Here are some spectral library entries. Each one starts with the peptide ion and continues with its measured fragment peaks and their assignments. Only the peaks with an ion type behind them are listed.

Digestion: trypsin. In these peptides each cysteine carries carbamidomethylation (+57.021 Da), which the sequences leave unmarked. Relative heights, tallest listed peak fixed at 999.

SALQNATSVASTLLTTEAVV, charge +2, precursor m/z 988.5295
400.216	124	b4
403.178	279	int(TTEA)
417.234	89	y4
496.240	135	b5-H2O
514.257	95	b5
518.275	301	y5
568.269	146	b6-NH3
585.296	225	b6
619.326	180	y6
686.344	329	b7
732.405	91	y7
773.373	95	b8
854.440	313	b9-H2O
855.414	79	b9-NH3
872.442	276	b9
943.481	327	b10
1030.500	91	b11
1244.635	183	b13
1670.856	999	b17-H2O
1688.859	425	b17
1741.887	491	b18-H2O
Conf.: 99%

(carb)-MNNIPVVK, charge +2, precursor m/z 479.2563
246.179	161	y2
271.083	57	b2-H2O
289.092	220	b2
296.191	376	int(PVV)
342.172	97	int(NNI)
345.240	60	y3
375.140	77	a3
386.108	279	b3-NH3
403.134	824	b3
442.297	999	y4
488.224	149	a4
499.204	62	b4-NH3
516.219	490	b4
555.378	118	y5
596.247	52	b5-NH3
613.275	70	b5
652.394	58	y6-NH3
669.430	174	y6
712.336	153	b6
783.469	266	y7
Conf.: 85%

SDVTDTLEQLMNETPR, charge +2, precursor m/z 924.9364
272.169	333	y2
373.215	611	y3
502.258	263	y4
601.242	235	b6-H2O
616.302	388	y5
619.249	431	b6
657.820	172	y11-NH3++
732.337	165	b7
747.344	674	y6
860.421	992	y7
861.385	412	b8
915.914	200	precursor-H2O++
916.428	999	precursor-NH3++
1117.536	306	y9
Conf.: 99%